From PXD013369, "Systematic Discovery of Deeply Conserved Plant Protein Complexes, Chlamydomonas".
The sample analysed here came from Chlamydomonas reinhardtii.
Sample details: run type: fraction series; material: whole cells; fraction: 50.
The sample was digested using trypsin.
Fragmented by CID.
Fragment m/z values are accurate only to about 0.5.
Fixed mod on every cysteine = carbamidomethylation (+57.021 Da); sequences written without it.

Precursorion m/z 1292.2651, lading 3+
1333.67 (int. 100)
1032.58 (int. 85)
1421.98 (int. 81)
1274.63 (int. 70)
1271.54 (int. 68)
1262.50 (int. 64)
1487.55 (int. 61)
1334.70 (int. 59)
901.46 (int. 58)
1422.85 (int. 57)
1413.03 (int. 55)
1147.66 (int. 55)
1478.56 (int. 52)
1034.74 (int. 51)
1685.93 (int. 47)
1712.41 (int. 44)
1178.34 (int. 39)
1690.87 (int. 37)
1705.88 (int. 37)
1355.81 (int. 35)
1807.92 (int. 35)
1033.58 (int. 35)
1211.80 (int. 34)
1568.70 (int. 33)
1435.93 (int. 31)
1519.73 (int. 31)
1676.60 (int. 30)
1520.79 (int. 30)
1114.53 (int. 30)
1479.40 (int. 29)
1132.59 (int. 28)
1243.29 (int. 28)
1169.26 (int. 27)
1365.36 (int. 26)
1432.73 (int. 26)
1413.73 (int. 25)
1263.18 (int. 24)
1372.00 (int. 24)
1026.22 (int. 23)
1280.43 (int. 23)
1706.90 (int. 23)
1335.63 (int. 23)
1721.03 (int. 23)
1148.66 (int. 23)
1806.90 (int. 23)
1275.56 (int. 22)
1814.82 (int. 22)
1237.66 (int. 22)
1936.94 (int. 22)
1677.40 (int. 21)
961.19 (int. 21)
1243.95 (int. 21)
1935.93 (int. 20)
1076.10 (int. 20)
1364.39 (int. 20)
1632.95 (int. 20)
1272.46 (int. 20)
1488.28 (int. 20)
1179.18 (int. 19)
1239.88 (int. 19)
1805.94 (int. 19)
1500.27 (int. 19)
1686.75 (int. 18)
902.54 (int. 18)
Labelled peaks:
y8	901.46
y8 isotope	902.54
b16-H2O 2+	1026.22
y9	1032.58
y9 isotope	1033.58
b9	1132.59
y10	1147.66
y10 isotope	1148.66
b19 2+	1178.34
y30 3+	1211.80
b21 2+	1271.54
y11	1333.67
y11 isotope	1334.70
b22-H2O 2+	1355.81
b23 2+	1421.98
y12	1432.73
b24 2+	1487.55
y25 2+	1500.27
y13	1519.73
y13 isotope	1520.79
y26 2+	1568.70
b28 2+	1685.93
y28 2+	1690.87
y15	1705.88
y15 isotope	1706.90
y17	1935.93
y17 isotope	1936.94
Best candidate: ELHDDEHKKPYWFN[+0.9840]VETGESVWDMPEAVAWTK
ID confidence: 0.80
Could also be: another sequence or form, 0.20